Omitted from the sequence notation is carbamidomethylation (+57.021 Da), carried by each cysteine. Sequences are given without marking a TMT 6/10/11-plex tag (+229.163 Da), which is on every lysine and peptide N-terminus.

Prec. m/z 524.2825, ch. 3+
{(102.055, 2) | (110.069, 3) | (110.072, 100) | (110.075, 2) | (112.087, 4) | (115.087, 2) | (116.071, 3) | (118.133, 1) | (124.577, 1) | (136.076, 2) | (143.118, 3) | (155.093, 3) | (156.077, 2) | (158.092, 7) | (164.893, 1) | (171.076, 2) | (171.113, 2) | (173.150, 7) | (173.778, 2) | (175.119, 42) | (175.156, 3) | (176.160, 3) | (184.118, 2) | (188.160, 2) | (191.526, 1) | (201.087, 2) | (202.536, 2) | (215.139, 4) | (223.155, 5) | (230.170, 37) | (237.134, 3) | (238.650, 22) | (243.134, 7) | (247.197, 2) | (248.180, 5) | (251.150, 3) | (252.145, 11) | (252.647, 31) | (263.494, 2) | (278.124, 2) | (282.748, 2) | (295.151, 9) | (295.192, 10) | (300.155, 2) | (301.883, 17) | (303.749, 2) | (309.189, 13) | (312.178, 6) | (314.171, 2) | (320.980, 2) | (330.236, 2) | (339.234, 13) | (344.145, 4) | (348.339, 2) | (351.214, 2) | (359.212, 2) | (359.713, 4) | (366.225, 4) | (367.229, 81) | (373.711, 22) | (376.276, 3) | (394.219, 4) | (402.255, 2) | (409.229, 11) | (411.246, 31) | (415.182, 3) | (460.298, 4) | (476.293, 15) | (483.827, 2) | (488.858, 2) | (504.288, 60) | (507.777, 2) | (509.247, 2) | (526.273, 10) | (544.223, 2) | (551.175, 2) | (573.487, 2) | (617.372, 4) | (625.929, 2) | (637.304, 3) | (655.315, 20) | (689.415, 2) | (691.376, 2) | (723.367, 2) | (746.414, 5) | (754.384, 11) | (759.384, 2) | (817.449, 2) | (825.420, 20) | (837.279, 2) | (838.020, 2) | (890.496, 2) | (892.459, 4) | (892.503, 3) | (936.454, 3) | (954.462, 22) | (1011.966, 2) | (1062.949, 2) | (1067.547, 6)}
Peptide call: HHLEAVEDVHR [confident, 99%]
Mods: only the fixed ones
Formula: C65[13C]4H108N21[15N]O20
Monoisotopic mass: 1569.8215 Da
Explained intensity: 78%
Backbone bonds with an ion: 10 of 10
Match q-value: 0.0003
Fragment matches:
m/z 175.119: y1
m/z 312.178: y2
m/z 411.246: y3
m/z 526.273: y4
m/z 655.315: y5
m/z 754.384: y6
m/z 825.420: y7
m/z 954.462: y8
m/z 1067.547: y9
m/z 367.229: b1
m/z 184.118: b1^2
m/z 504.288: b2
m/z 252.647: b2^2
m/z 617.372: b3
m/z 309.189: b3^2
m/z 746.414: b4
m/z 373.711: b4^2
m/z 817.449: b5
m/z 409.229: b5^2
m/z 158.092: y1-NH3
m/z 295.151: y2-NH3
m/z 394.219: y3-NH3
m/z 509.247: y4-NH3
m/z 637.304: y5-H2O
m/z 936.454: y8-H2O
m/z 339.234: a1
m/z 476.293: a2
m/z 143.118: int AV-CO
m/z 171.113: int AV
m/z 201.087: int EA
m/z 215.139: int LE-CO
m/z 223.155: int HL-CO
m/z 237.134: int VH
m/z 243.134: int LE
m/z 251.150: int HL
m/z 300.155: int EAV
m/z 314.171: int LEA
m/z 344.145: int VED
m/z 415.182: int AVED
m/z 102.055: imm(E)
m/z 110.072: imm(H)
m/z 112.087: imm(R-NH3)
m/z 230.170: cleaved tag

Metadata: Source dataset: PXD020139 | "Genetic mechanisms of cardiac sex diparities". Species: Mus musculus. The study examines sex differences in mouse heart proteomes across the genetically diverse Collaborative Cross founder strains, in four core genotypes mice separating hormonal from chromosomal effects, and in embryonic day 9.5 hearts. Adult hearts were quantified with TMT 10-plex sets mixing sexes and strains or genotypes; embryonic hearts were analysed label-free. Conditions of this sample: material: heart; mixed conditions: sexes and strains or genotypes in one TMT set; fraction: 3. Proteins were digested with trypsin. Spectra were recorded on Q Exactive HF using HCD fragmentation.